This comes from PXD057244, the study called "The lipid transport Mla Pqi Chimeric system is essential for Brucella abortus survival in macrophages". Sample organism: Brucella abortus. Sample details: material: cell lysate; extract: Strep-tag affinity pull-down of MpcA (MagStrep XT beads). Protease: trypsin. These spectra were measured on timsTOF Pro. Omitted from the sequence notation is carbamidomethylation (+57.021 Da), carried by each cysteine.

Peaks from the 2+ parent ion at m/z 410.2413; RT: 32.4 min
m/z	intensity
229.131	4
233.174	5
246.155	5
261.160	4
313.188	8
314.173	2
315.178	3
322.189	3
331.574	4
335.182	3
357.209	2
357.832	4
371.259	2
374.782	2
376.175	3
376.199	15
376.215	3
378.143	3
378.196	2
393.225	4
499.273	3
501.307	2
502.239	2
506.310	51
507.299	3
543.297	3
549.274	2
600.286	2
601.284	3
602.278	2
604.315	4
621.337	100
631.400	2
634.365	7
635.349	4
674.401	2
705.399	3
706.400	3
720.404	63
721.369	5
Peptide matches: {"VVDIFAR": "confident, 99%"}
PTMs: none
Error: +3.7 ppm
Matched intensity: 73%
Bond coverage: 5 of 6
Protein match: GTP cyclohydrolase 1 (folE, Q57D61)
Location: 134-140
Order not fixed by the main ion series: A6-R7
Annotated peaks:
* 621.34 = y5
* 720.40 = y6
* 506.31 = y4
* 376.20 = y3-NH3
* 246.16 = y2
* 229.13 = y2-NH3
* 393.23 = y3
* 261.16 = internal IF
* 604.32 = y5-NH3
* 314.17 = b3